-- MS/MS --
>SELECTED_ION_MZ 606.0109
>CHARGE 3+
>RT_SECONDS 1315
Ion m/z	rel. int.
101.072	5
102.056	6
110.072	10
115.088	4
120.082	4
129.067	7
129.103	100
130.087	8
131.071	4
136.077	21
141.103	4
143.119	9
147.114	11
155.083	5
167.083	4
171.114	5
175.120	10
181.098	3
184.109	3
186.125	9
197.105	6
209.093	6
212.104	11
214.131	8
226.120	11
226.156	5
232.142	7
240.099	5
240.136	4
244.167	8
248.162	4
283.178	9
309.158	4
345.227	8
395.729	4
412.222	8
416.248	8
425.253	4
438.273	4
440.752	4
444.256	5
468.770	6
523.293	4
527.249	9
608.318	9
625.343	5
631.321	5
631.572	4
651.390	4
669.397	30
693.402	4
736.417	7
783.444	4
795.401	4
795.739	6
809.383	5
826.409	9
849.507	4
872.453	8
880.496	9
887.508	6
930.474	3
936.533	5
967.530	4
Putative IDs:
  GRPPAEKLSPNPPNLTK, probability 0.99
Modifications: none | Intensity explained: 50% | Organism: Homo sapiens | Order not shown by the fragments: G1-R2, P3-E6, P12-L15
Peak labels:
| m/z | ion |
|---|---|
| 147.114 | y1 |
| 248.162 | y2 |
| 669.397 | y6 |
| 783.444 | y7 |
| 880.496 | y8 |
| 440.752 | y8^2 |
| 967.530 | y9 |
| 214.131 | b2 |
| 608.318 | b6 |
| 736.417 | b7 |
| 849.507 | b8 |
| 425.253 | b8^2 |
| 936.533 | b9 |
| 468.770 | b9^2 |
| 129.103 | y1-H2O |
| 130.087 | y1-NH3 |
| 651.390 | y6-H2O |
| 197.105 | b2-NH3 |
| 416.248 | b8-H2O^2 |
| 309.158 | int PNP |
| 412.222 | int LSPN |
| 523.293 | int PPAEK |
| 102.056 | immonium E |

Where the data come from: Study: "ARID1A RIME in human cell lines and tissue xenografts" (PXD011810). Sample from Homo sapiens. The study identifies chromatin-bound proteins interacting with ARID1A, BRG1 and estrogen receptor alpha in MCF7 breast cancer cells, and with estrogen receptor alpha in ER-positive patient-derived xenografts, using RIME (rapid immunoprecipitation mass spectrometry of endogenous proteins). IgG pull-downs serve as controls, and xenograft samples were quantified by TMT-multiplexed qPLEX-RIME. Recorded for this sample: treatment: BRG1 immunoprecipitation; extract: chromatin-bound proteins (RIME); method: Q Exactive HF, data-dependent MS2, label-free. Protease used: trypsin. Fragmentation | HCD.